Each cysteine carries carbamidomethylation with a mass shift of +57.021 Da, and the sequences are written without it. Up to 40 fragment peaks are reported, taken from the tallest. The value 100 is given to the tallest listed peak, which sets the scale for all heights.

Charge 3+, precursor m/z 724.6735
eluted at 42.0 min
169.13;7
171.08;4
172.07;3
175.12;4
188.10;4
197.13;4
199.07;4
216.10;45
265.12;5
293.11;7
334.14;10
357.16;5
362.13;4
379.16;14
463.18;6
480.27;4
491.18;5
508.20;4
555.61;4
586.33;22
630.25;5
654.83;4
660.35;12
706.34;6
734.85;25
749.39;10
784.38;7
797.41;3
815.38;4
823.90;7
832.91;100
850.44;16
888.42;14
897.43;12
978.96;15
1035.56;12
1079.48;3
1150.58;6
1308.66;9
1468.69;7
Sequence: TNYEPVCGTDGKTYPNLSR
ID confidence: high, 99%
Could also be: none close
Formula: C92H142N26O33S | Error: +1.5 ppm | Backbone bonds with an ion: 12 of 18 | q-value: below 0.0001 | Order not shown by the fragments: T1-N2, G8-T9, G11-K12, P15-S18
Peak identities: 175.12 y1+ +R, 586.33 y5+, 749.39 y6+ +Y, 850.44 y7+ +T, 1035.56 y9+ +GK, 1150.58 y10+ +D, 1308.66 y12+ +GT, 654.83 y12++, 1468.69 y13+ +C, 734.85 y13++, 784.38 y14++ +V, 832.91 y15++ +P, 897.43 y16++ +E, 978.96 y17++ +Y, 216.10 b2+ +TN, 379.16 b3+ +Y, 508.20 b4+ +E, 823.90 y15-H2O++, 888.42 y16-H2O++, 199.07 b2-NH3+, 362.13 b3-NH3+, 491.18 b4-NH3+, 188.10 a2+, 169.13 internal PV-CO, 197.13 internal PV, 265.12 internal TY, 293.11 internal YE, 357.16 internal PVC, 630.25 internal PVCGTD

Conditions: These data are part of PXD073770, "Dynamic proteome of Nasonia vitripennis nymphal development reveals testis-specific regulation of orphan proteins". Sample from Nasonia vitripennis. Proteolysis: trypsin. Acquisition instrument: Q Exactive HF.